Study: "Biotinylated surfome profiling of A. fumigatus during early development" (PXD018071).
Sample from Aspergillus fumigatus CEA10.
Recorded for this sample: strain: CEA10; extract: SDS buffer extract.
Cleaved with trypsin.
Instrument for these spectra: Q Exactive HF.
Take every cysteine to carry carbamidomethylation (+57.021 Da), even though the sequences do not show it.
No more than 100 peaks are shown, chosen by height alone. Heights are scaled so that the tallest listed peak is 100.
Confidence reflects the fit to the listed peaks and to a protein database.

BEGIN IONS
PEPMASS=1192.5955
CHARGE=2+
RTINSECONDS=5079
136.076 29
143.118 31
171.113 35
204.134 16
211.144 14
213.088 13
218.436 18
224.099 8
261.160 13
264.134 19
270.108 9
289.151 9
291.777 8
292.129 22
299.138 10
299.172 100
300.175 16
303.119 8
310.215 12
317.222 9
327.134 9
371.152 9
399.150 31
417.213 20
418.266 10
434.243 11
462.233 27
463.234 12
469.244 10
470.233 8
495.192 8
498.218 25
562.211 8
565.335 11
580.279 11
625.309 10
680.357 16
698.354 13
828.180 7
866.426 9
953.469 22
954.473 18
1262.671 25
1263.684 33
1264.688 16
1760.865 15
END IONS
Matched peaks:
- y2, 204.134
- y3, 317.222
- y4, 418.266
- y5, 565.335
- y6, 680.357
- y7, 866.426
- y8, 953.469
- y11, 1262.671
- b2, 171.113
- b3, 299.172
- b4, 462.233
- b5, 625.309
- a2, 143.118
- internal PL, 211.144
- internal PD, 213.088
- internal QY-CO, 264.134
- internal PDG, 270.108
- internal QY, 292.129
- internal YY-CO, 299.138
- internal VPL, 310.215
- internal YY, 327.134
- internal PDGE, 399.150
- internal PDGEV, 498.218
- internal PLVSWD, 698.354
- Y immonium, 136.076
- b3 13C, 300.175
- b4 13C, 463.234
- y8 13C, 954.473
- y11 13C, 1263.684
- y11 13C2, 1264.688
Candidate: GIQYYPDGEVPLVSWDFTLGK (0.99)
Modified residues: none
Monoisotopic mass: 2383.1736 Da
Precursor mass error: +1.2 ppm
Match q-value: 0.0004
Source protein: Acetyl-CoA carboxylase (CUT6, A0A9P8NP38)
Location: 1111-1131
Organism: Aspergillus fumigatus
Neutral mass: 2383.176 Da
Order not fixed by the main ion series: G1-I2, P6-V10, P11-V13, G20-K21